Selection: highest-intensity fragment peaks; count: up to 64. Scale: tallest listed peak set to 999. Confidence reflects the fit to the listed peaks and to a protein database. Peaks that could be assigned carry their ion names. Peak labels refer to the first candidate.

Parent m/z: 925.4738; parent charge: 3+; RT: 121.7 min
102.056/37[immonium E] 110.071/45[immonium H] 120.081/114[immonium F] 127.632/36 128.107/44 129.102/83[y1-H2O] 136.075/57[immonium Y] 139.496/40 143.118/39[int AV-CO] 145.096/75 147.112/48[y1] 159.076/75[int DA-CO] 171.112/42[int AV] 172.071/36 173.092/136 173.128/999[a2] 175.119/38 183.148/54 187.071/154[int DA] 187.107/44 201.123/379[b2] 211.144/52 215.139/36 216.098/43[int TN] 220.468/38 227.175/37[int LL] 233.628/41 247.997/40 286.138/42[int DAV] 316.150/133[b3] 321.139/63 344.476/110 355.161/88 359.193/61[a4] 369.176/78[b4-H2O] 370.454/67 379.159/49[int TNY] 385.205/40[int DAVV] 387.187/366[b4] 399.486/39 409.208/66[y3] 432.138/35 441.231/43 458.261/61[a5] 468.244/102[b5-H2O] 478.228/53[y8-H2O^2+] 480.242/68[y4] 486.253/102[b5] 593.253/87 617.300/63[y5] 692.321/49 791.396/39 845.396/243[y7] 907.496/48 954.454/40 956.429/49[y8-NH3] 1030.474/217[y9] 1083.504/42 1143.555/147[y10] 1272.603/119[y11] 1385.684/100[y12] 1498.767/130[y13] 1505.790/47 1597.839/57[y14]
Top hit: SIDAVVDVTNYVLLELGQPMHAFDK, probability 99%
Precursor mass error: -0.0 ppm | Explained intensity: 75% | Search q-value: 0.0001 | Source protein: Phenylalanine--tRNA ligase beta subunit (pheT, Q8XE32) | Residues: 245-269 | Measured neutral mass: 2773.400 Da | Order not fixed by the main ion series: S1-I2, V6-Y11, G17-Q18, P19-M20, F23-D24

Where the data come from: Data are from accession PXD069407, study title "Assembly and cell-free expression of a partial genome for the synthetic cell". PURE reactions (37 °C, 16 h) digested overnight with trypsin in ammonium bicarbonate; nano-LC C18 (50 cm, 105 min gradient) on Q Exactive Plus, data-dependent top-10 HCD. Experimental condition: material: cell-free expression reaction (PURE system); time: 16 h at 37 °C; extract: tryptic digest. The digest was prepared with trypsin.